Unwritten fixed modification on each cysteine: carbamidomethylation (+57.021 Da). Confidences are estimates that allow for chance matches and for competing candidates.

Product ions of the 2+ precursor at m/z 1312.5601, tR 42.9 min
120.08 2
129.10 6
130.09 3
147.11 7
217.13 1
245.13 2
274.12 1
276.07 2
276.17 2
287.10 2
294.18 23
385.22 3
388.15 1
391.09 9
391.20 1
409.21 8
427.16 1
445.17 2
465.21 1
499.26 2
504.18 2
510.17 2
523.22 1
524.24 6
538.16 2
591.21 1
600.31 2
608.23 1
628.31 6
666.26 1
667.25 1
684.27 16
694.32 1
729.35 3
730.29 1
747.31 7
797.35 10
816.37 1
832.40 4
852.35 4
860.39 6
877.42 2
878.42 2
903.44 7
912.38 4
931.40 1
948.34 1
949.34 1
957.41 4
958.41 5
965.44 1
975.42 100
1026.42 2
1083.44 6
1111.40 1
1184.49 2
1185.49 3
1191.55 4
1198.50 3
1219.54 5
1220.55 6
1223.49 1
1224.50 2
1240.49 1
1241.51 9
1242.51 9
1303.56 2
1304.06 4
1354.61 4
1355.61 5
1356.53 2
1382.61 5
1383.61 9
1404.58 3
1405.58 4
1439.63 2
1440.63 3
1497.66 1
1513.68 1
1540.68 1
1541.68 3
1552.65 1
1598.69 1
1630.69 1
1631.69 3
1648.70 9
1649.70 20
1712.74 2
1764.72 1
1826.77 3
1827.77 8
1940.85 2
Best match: IDRNETMDPFYGTGNDICDDFK selected as M+1
Match confidence: 90%
Modified residues: only the fixed ones | Molecular formula: C111H163N29O41S2 | Matched intensity: 87% | Bonds covered: 18 of 21 | Measured neutral mass: 2623.106 Da (M+1 peak) | Order taken from the database: I1-R3, P9-F10
Identified fragments:
b8	975.42
y2	294.18
y14 iso1	1649.70
y5	684.27
y6	797.35
b11 iso1	1383.61
int CDD	391.09
y14	1648.70
y11 iso1	1242.51
y11	1241.51
y3	409.21
b16 iso1	1827.77
y1	147.11
b10 iso1	1220.55
b7	860.39
y4	524.24
b5	628.31
y9	1083.44
y1-18	129.10
b10	1219.54
a11 iso1	1355.61
b8-18 iso1	958.41
b11	1382.61
a11	1354.61
y12 iso1	1405.58
a7	832.40
precursor-17^2 iso1	1304.06
a10	1191.55
y7	912.38
b8-18	957.41
y1-17	130.09
y12	1404.58
b3	385.22
b16	1826.77
y14-18 iso1	1631.69
b12 iso1	1440.63
b6	729.35
y10 iso1	1185.49
b13 iso1	1541.68
a5	600.31
imm. F	120.08
y2-18	276.17
int CD	276.07
precursor-17^2	1303.56
y10	1184.49
int GND	287.10
int DICD	504.18
b4	499.26
y11-17	1224.50
int CDDF	538.16
b12	1439.63
y8	1026.42
int PF	245.13
y5-18	666.26
b13	1540.68
int TGND	388.15
int PF-28	217.13
y11-18	1223.49
int DPFY	523.22
int PFYG	465.21
int IC	274.12
y14-18	1630.69
y3-18	391.20

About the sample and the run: Origin (species): Prevotella intermedia ATCC 25611 = DSM 20706. Conditions of this sample: strain: ATCC 25611. Protein cleavage by trypsin. Instrument = Orbitrap Fusion Lumos.